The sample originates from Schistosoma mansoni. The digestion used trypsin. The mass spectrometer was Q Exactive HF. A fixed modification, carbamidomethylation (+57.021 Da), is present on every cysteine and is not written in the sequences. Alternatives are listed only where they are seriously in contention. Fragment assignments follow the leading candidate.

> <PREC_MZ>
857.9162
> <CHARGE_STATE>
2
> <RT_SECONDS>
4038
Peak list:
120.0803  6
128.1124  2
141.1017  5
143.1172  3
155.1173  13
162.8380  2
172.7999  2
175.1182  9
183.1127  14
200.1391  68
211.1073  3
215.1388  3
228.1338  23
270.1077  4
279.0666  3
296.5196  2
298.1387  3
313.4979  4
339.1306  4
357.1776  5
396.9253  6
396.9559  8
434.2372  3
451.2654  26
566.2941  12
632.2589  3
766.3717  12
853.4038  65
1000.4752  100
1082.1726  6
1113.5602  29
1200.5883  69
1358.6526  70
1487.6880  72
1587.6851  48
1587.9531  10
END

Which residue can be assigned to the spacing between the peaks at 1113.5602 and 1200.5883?
The residue mass of serine (S) is 87.0320, which matches the gap of 87.0281.

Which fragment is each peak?
y1 +R (175.1182); y3 +YL (451.2654); y4 +D (566.2941); y6 +AE (766.3717); y7 +S (853.4038); y8 +F (1000.4752); y9 +L (1113.5602); y10 +S (1200.5883); y12 +GT (1358.6526); y13 +E (1487.6880); b2 +NI (228.1338); b3 +E (357.1776); y3-NH3 (434.2372); b2-NH3 (211.1073); a2 (200.1391); F immonium (120.0803)

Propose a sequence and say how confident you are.
* NIEGTSLFSAEDYLR, confident, 99%